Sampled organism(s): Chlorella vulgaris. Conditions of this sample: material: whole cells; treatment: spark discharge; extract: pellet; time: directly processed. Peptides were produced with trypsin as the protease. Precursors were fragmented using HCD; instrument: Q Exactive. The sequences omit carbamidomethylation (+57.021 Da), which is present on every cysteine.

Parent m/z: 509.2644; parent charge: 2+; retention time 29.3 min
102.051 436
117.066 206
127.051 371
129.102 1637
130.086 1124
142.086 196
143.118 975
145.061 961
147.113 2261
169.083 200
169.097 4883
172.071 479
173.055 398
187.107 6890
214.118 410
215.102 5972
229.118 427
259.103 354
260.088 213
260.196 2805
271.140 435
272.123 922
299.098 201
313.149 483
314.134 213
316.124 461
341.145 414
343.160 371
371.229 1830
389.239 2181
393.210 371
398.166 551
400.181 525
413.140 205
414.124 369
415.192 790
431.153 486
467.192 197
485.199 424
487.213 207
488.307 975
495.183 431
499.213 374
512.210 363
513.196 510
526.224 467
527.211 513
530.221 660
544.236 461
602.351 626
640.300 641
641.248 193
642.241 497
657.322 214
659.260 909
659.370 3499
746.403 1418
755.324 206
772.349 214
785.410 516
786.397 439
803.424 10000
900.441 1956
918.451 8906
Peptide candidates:
* VDGSGNVELK (0.99)
Modified residues: none
Formula: C42H72N12O17
Intensity explained: 80%
Bond coverage: 9 of 9
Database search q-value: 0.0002
Species: Chlorella vulgaris
What each peak is: 117.066 -> GS-CO internal | 127.051 -> GS-H2O internal | 129.102 -> y1-H2O | 130.086 -> y1-NH3 | 145.061 -> GS internal | 147.113 -> y1 | 172.071 -> GN internal | 173.055 -> DG internal | 187.107 -> a2 | 214.118 -> NV internal | 215.102 -> b2 | 229.118 -> VE internal | 259.103 -> SGN internal | 260.088 -> DGS internal | 260.196 -> y2 | 271.140 -> GNV internal | 272.123 -> b3 | 316.124 -> GSGN internal | 341.145 -> b4-H2O | 343.160 -> NVE internal | 371.229 -> y3-H2O | 389.239 -> y3 | 393.210 -> y8-H2O++ | 398.166 -> b5-H2O | 400.181 -> GNVE internal | 488.307 -> y4 | 512.210 -> b6-H2O | 513.196 -> b6-NH3 | 530.221 -> b6 | 602.351 -> y5 | 659.370 -> y6 | 746.403 -> y7 | 785.410 -> y8-H2O | 786.397 -> y8-NH3 | 803.424 -> y8 | 900.441 -> y9-H2O | 918.451 -> y9